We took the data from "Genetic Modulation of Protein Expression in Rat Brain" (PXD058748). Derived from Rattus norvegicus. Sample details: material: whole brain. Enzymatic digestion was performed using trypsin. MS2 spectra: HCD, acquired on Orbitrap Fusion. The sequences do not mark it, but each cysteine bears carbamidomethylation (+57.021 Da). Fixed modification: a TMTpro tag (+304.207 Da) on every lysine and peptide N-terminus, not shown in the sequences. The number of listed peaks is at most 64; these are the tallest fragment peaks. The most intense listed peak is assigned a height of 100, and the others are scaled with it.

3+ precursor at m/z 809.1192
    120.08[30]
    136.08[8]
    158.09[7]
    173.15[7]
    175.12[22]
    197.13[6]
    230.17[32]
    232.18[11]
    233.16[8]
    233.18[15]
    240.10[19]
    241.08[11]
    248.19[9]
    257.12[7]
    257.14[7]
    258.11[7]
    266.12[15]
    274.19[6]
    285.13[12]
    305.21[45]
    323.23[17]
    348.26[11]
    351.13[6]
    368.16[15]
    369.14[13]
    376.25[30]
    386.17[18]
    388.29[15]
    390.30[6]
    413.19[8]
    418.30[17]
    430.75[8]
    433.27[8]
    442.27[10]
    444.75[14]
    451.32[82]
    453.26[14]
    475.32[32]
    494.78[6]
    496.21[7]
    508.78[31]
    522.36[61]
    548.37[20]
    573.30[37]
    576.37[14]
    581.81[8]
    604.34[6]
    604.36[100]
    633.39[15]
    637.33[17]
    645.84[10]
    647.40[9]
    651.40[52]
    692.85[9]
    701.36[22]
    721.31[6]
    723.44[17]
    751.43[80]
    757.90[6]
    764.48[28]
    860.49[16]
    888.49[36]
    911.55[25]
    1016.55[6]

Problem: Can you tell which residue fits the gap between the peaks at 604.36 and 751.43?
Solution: Delta = 147.07; match: phenylalanine (F) (residue mass 147.07).

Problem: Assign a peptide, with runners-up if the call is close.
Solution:
1) AVEFHQEQQIFIEAK, probability 99%

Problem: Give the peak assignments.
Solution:
mz,ion
120.08,F immonium
240.10,QE-H2O internal
257.12,QQ internal
257.14,FH-CO internal
258.11,QE internal
266.12,HQ internal
285.13,FH internal
305.21,cleaved tag
348.26,a1
368.16,QEQ-H2O internal
376.25,b1
386.17,QEQ internal
413.19,FHQ internal
444.75,b5 2+
451.32,y1
475.32,b2
508.78,b6 2+
522.36,y2
573.30,b7 2+
576.37,a3
604.36,b3
633.39,y3-H2O
637.33,b8 2+
651.40,y3
692.85,b9-NH3 2+
701.36,b9 2+
723.44,a4
751.43,b4
757.90,b10 2+
764.48,y4
860.49,a5
888.49,b5
911.55,y5
1016.55,b6

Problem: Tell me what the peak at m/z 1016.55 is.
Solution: Peak at m/z 1016.55, assigned b6: the first 6 residues (AVEFHQ), charge 1+.

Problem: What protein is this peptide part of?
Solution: Neurexophilin-3 (Nxph3, Q9Z2N5), residues 154 to 168.